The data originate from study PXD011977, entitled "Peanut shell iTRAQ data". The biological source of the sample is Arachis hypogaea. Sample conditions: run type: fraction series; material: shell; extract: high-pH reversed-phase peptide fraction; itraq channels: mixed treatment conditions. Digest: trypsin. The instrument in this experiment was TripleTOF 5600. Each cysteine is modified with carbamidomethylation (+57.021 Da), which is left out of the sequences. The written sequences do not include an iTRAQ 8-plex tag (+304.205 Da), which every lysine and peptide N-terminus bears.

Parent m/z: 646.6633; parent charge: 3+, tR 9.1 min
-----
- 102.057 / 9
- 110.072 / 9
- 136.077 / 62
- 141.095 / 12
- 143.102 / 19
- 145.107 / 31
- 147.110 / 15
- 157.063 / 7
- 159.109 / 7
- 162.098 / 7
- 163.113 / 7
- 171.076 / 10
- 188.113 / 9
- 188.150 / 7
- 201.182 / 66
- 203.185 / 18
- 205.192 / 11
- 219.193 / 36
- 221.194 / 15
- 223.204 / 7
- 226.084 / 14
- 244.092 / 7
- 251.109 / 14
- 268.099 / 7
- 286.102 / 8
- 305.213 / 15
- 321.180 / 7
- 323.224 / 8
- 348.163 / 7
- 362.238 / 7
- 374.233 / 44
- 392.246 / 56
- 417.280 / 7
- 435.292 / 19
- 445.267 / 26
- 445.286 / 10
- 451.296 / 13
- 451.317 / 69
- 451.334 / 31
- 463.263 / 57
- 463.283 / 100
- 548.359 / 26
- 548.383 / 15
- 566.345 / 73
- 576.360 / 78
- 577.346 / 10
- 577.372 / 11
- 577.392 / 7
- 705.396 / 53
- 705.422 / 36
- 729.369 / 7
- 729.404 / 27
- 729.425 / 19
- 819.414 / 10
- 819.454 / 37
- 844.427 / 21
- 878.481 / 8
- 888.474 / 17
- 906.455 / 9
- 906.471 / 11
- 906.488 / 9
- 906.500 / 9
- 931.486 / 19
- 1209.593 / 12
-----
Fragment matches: [(451.317, "y1 +K"), (566.345, "y2 +D"), (729.404, "y3 +Y"), (844.427, "y4 +D"), (392.246, "b1 +S"), (463.283, "b2 +A"), (576.360, "b3 +I"), (705.396, "b4 +E"), (819.454, "b5 +N"), (906.488, "b6 +S"), (1209.593, "b9 +TSD"), (729.369, "y10-H2O++"), (445.267, "b2-H2O"), (888.474, "b6-H2O"), (435.292, "a2"), (226.084, "int EN-H2O"), (244.092, "int EN"), (136.077, "immonium Y"), (305.213, "whole tag")]
Call: SAIENSTSDYDK
Assignment confidence: 99%
Alternatives: -
Modified residues: only the fixed ones | Chemical formula: C68[13C]14H132N20[15N]2O31 | Calculated mass: 1936.9839 Da | Bond coverage: 10 of 11 | Neutral mass: 1936.968 Da | Residues whose order the peaks leave open: T7-S8